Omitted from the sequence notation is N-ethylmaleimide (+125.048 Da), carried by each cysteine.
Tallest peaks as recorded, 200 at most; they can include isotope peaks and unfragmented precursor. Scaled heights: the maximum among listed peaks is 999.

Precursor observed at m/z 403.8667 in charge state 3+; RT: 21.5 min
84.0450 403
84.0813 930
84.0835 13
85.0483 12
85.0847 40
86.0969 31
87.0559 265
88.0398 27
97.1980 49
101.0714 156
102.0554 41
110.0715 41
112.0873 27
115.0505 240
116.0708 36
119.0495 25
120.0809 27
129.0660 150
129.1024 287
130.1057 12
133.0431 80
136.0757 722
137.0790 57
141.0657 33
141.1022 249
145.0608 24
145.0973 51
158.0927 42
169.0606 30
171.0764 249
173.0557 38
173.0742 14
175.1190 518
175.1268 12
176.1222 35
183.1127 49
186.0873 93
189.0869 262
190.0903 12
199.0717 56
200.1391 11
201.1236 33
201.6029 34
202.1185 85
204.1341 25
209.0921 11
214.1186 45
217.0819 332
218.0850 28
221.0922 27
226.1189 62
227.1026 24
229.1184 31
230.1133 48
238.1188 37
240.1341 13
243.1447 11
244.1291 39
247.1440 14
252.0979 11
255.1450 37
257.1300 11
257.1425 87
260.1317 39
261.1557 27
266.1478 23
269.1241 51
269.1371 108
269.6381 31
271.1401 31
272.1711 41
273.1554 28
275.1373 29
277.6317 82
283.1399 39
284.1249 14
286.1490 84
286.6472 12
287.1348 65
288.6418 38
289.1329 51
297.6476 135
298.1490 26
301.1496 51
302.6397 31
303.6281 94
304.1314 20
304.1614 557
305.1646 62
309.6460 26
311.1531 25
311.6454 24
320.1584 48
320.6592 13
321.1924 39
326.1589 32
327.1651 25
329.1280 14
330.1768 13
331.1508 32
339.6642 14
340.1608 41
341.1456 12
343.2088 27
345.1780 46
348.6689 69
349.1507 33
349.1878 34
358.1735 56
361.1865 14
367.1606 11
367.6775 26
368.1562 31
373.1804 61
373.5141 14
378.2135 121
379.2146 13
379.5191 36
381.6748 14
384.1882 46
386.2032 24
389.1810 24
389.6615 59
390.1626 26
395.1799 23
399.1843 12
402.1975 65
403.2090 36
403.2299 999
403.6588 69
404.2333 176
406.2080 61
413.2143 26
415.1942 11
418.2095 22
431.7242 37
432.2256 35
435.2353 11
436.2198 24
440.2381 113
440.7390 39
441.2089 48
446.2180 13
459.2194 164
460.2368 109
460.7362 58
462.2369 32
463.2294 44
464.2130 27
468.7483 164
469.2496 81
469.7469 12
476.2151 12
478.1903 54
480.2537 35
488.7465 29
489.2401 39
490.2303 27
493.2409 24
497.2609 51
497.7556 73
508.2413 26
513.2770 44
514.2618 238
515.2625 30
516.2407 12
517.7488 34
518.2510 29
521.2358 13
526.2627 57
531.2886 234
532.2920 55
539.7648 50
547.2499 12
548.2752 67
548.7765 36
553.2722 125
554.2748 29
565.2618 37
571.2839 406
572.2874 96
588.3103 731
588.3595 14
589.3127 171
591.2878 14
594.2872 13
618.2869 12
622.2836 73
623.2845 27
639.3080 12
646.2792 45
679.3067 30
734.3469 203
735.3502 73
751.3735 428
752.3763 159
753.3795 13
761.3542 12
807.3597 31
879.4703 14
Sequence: TDK[GG]YGQVER
Est. probability: 0.99
Alternative assignments: none close
Mods: a diglycine remnant of ubiquitin on K3
Chemical formula: C50H80N16O19
Precursor mass error: -0.2 ppm
Share of listed intensity explained: 49%
Bonds covered: 7 of 8
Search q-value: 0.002
Protein: SHSP domain-containing protein (hsp-17, Q20660)
Observed mass: 1208.578 Da
Order taken from the database: T1-D2
Fragment assignments:
imm(E-H2O) 84.0450
imm(E-H2O) isotope 85.0483
imm(D) 88.0398
imm(Q) 101.0714
imm(E) 102.0554
imm(R-NH3) 112.0873
imm(Y) 136.0757
imm(Y) isotope 137.0790
y1-NH3+ 158.0927
y1+ 175.1190
y1+ isotope 176.1222
int. GQ 186.0873
a2+ 189.0869
a2+ isotope 190.0903
b2-H2O+ 199.0717
int. VE-CO 201.1236
y3++ 202.1185
b2+ 217.0819
b2+ isotope 218.0850
int. YG 221.0922
int. VE 229.1184
b3++ 230.1133
y4-H2O++ 257.1425
y4++ 266.1478
y2-H2O+ 286.1490
y2-NH3+ 287.1348
b4-H2O++ 302.6397
y2+ 304.1614
y2+ isotope 305.1646
b4++ 311.6454
int. DK[GG]-CO 330.1768
b5-H2O++ 331.1508
int. YGQ 349.1507
int. DK[GG] 358.1735
y6-NH3++ 367.6775
int. K[GG]Y-CO 378.2135
int. K[GG]Y-CO isotope 379.2146
y3-NH3+ 386.2032
b6-H2O++ 395.1799
int. K[GG]Y 406.2080
b3-H2O+ 441.2089
b3+ 459.2194
int. K[GG]YG 463.2294
y7-NH3++ 488.7465
y7++ 497.2609
y4-H2O+ 513.2770
y4-NH3+ 514.2618
y4-NH3+ isotope 515.2625
int. DK[GG]Y 521.2358
y4+ 531.2886
y4+ isotope 532.2920
y5-NH3+ 571.2839
y5-NH3+ isotope 572.2874
y5+ 588.3103
y5+ isotope 589.3127
int. K[GG]YGQ 591.2878
a4+ 594.2872
b4+ 622.2836
b4+ isotope 623.2845
b5+ 679.3067
y6-NH3+ 734.3469
y6-NH3+ isotope 735.3502
y6+ 751.3735
y6+ isotope 752.3763
y6+ 2nd isotope 753.3795
b6+ 807.3597

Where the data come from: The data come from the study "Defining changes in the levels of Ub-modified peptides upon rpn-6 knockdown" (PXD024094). Origin (species): Caenorhabditis elegans. Study of how proteasome loss changes ubiquitinated peptides in young adult Caenorhabditis elegans. Day-5 adult worms were fed control vector RNAi or rpn-6 RNAi, and diGly-modified peptides were enriched and quantified label-free. Sample details: material: whole worms; genotype: wild type; time: day 5 of adulthood; extract: diGly (K-ε-GG) peptide enrichment; treatment: rpn-6 RNAi. The proteins had been digested by trypsin. Acquired on Q Exactive HF with HCD.